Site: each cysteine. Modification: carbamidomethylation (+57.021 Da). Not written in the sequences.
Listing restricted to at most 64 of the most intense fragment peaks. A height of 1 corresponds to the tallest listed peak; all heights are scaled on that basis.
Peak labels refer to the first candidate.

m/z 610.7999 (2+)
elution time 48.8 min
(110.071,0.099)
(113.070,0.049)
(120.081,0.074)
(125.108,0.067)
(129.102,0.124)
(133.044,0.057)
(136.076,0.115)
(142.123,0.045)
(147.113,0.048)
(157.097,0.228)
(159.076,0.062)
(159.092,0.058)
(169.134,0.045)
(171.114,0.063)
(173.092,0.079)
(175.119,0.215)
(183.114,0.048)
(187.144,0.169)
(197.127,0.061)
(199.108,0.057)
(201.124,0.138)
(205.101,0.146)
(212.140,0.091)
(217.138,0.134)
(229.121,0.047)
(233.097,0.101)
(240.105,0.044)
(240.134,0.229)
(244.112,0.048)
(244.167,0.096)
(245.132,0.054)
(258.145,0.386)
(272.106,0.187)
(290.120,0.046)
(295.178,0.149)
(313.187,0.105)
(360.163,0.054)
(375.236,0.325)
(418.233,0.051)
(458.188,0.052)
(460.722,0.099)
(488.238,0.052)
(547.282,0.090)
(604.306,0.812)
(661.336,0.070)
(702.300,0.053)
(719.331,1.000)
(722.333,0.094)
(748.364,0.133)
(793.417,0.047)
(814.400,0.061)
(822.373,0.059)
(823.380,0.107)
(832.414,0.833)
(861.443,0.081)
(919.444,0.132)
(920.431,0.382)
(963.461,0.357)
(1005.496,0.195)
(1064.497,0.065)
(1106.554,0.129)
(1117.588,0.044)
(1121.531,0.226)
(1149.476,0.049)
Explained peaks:
  175.119 y1
  375.236 y3
  547.282 y5
  604.306 y6
  719.331 y7
  360.163 y7(2+)
  832.414 y8
  963.461 y9
  1064.497 y10
  1121.531 y11
  157.097 b2
  258.145 b3
  702.300 y7-NH3
  814.400 y8-H2O
  240.134 b3-H2O
  129.102 a2
  159.076 int GT
  183.114 int LS-H2O
  201.124 int LS
  205.101 int TM-CO
  217.138 int ML-CO
  233.097 int TM
  245.132 int ML
Shortlist: {"VGTMLDGGDLSR": "99%"}
Modified residues: none; Theoretical neutral mass: 1219.5867 Da; Mass error: -1.2 ppm; Share of listed intensity explained: 61%; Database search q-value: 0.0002; Measured neutral mass: 1219.585 Da; Cleavage: one end was not made by the enzyme; Stretches of unproven order: G8-D9, L10-S11

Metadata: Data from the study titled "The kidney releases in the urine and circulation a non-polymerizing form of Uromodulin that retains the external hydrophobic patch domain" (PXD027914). The material is from Homo sapiens. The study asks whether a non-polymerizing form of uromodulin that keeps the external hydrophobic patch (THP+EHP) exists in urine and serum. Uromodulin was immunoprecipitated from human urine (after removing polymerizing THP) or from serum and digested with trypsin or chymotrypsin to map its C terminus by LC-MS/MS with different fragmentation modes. Sample details: material: urine; method: Orbitrap Exploris 480, FAIMS 3 compensation voltages, 180 min gradient. Protease used: trypsin. Fragmentation | HCD.